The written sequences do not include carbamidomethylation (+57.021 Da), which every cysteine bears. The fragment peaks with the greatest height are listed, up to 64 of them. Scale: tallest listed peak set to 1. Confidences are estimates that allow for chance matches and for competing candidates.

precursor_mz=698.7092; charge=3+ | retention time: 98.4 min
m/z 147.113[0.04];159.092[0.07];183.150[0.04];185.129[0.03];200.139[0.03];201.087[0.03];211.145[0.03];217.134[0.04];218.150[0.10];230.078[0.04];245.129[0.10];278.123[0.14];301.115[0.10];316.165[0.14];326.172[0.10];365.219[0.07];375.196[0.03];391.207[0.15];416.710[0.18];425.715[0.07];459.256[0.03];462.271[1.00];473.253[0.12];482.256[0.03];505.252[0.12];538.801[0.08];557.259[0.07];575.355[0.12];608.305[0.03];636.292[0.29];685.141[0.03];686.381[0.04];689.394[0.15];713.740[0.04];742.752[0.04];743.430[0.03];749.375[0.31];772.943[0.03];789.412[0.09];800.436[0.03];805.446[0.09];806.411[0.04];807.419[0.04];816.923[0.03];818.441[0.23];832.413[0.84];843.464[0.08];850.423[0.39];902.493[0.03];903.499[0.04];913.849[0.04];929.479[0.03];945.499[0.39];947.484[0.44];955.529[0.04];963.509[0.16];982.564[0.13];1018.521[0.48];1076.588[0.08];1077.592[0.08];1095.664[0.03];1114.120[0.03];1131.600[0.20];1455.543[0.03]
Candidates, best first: {"(carb)-PHINMLTILAEENLPFAK": "near certain"}
Formula: C95H152N24O27S | Monoisotopic mass: 2093.0979 Da | Precursor mass error: +3.7 ppm | Bonds covered: 16 of 17 | Protein: Pre-mRNA cleavage complex 2 protein Pcf11 (PCF11, O94913) | Residues: 35-52 | Precursor neutral mass: 2093.106 Da
Peak assignments:
y1 147.113
y2 218.150
y3 365.219
y4 462.271
y5 575.355
y6 689.394
y7 818.441
y8 947.484
y9 1018.521
y10 1131.600
b2 278.123
b3 391.207
b4 505.252
b5 636.292
b6 749.375
b6^2 375.196
b7 850.423
b7^2 425.715
b8 963.509
b8^2 482.256
b9 1076.588
b9^2 538.801
b14^2 816.923
y2-H2O 200.139
y7-H2O 800.436
y8-H2O 929.479
b7-H2O 832.413
b7-H2O^2 416.710
b8-H2O 945.499
b8-H2O^2 473.253
int(LP-CO) 183.150
int(LA) 185.129
int(AE) 201.087
int(LP) 211.145
int(PF-CO) 217.134
int(PF) 245.129
int(PFA) 316.165
b9 iso1 1077.592

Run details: The specimen is from Homo sapiens. Experimental condition: strain: U2OS; treatment: hydroxyurea; time: 2 h; extract: His10-SUMO-2 conjugate purification (denaturing). Proteins were cut into peptides with trypsin. Peptides were fragmented with HCD.